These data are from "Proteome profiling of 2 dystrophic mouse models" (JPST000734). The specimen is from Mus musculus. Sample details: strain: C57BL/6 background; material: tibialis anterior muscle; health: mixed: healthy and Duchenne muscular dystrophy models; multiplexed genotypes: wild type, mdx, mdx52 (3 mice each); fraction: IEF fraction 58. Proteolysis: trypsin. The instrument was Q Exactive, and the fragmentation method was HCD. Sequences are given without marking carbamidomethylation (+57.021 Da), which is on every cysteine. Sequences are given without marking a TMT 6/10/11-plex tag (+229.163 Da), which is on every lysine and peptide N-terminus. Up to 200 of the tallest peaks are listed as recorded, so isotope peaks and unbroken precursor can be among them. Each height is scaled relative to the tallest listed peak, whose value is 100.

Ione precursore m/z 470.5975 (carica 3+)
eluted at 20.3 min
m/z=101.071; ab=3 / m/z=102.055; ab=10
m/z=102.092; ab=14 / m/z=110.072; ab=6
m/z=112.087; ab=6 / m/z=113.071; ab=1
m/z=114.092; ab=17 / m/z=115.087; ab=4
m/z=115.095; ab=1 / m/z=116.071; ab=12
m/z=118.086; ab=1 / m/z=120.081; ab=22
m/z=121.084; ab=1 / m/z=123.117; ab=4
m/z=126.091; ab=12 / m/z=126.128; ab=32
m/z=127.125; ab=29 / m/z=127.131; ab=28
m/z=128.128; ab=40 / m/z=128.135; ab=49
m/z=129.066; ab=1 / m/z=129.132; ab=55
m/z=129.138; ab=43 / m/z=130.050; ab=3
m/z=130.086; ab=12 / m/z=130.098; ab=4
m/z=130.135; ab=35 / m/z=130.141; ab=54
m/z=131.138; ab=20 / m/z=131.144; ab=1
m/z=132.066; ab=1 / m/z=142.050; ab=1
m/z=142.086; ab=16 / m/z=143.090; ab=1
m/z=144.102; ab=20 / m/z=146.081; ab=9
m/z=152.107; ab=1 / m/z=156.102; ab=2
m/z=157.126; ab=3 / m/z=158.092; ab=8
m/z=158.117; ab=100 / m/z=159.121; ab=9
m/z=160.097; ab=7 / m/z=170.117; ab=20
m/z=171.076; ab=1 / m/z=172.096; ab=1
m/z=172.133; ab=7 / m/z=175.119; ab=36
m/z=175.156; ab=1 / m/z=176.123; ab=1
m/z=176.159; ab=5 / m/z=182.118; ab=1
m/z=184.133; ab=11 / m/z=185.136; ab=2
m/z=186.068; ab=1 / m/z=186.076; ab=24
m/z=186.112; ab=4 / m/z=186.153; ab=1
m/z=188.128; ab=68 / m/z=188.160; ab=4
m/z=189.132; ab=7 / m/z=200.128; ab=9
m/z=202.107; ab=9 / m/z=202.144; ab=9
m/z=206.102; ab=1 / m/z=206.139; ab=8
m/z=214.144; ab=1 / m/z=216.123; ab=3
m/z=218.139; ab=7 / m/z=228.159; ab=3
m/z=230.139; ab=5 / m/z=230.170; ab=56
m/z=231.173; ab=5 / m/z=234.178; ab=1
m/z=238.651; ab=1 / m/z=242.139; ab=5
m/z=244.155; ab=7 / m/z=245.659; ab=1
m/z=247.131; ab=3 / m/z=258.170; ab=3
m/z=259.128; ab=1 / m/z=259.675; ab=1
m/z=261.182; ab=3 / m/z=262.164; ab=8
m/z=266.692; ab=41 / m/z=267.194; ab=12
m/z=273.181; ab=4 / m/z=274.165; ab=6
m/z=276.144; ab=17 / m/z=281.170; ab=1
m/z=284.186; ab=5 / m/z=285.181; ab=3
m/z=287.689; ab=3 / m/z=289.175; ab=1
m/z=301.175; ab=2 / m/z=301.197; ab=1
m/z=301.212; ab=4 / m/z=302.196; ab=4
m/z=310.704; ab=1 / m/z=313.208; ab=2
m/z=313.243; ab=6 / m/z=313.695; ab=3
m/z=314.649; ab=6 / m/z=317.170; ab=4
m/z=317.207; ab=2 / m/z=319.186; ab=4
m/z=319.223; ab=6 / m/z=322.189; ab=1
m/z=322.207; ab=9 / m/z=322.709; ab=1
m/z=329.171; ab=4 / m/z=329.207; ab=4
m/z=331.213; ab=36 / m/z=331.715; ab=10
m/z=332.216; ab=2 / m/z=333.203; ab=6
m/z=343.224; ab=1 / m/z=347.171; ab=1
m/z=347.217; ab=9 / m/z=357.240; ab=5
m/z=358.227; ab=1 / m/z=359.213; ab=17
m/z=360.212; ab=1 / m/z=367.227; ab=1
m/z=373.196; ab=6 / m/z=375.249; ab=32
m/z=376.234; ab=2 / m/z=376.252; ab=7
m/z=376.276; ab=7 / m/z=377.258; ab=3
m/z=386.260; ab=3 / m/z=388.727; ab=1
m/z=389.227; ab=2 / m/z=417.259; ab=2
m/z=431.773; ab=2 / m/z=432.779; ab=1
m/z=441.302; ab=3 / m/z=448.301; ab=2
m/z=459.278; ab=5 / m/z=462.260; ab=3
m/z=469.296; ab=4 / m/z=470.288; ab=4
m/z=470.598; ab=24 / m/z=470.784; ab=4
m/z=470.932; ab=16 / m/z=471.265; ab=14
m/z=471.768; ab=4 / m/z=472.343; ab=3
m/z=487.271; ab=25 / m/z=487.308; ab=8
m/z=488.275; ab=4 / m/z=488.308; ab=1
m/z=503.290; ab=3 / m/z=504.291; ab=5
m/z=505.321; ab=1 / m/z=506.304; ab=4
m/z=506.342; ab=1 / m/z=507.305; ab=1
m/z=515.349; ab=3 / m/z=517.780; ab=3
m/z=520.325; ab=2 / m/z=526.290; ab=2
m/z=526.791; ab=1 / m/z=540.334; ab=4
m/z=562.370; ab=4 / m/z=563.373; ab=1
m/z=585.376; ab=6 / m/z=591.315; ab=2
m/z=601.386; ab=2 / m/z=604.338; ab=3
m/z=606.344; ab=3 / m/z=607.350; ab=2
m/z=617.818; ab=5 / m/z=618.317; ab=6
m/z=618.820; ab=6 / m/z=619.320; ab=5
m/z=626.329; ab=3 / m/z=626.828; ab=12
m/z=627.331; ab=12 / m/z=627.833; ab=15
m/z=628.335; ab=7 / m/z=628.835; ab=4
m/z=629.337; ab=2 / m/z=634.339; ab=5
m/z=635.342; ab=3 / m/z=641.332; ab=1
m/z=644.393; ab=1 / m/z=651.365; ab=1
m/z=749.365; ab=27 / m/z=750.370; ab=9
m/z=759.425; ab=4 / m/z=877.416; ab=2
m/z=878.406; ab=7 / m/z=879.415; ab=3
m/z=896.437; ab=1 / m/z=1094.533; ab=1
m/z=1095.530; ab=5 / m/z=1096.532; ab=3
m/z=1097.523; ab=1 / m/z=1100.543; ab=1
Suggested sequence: EQFDEKR 99%
Modifications: only the fixed ones; Molecular formula: C56[13C]8H102N14[15N]2O19; Precursor error: -0.7 ppm; Explained intensity: 49%; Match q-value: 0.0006; Protein match: Poly(A)-specific ribonuclease PARN (Parn, Q8VDG3); Location: 144-150; Species: Mus musculus; Measured neutral mass: 1408.771 Da; Order taken from the database: none
Annotation: 101.071 (imm Q) | 102.055 (imm E) | 112.087 (imm R-NH3) | 120.081 (imm F) | 121.084 (imm F isotope) | 126.128 (tag reporter) | 127.125 (tag reporter) | 127.131 (tag reporter) | 128.128 (tag reporter) | 128.135 (tag reporter) | 129.132 (tag reporter) | 129.138 (tag reporter) | 130.135 (tag reporter) | 130.141 (tag reporter) | 131.138 (tag reporter) | 131.144 (tag reporter) | 158.092 (y1-NH3) | 175.119 (y1) | 176.123 (y1 isotope) | 230.170 (tag ion) | 231.173 (tag ion isotope) | 266.692 (y2^2+) | 267.194 (y2^2+ isotope) | 322.207 (y3-H2O^2+) | 322.709 (y3-H2O^2+ isotope) | 331.213 (y3^2+) | 331.715 (y3^2+ isotope) | 332.216 (y3^2+ 2nd isotope) | 359.213 (b1) | 388.727 (y4^2+) | 459.278 (a2) | 462.260 (y5^2+) | 470.598 (precursor^3+) | 470.932 (precursor^3+ isotope) | 471.265 (precursor^3+ 2nd isotope) | 487.271 (b2) | 488.275 (b2 isotope) | 515.349 (y2-NH3) | 517.780 (y6-NH3^2+) | 526.290 (y6^2+) | 526.791 (y6^2+ isotope) | 606.344 (a3) | 607.350 (a3 isotope) | 634.339 (b3) | 635.342 (b3 isotope) | 644.393 (y3-NH3) | 749.365 (b4) | 750.370 (b4 isotope) | 759.425 (y4-NH3) | 878.406 (b5) | 879.415 (b5 isotope)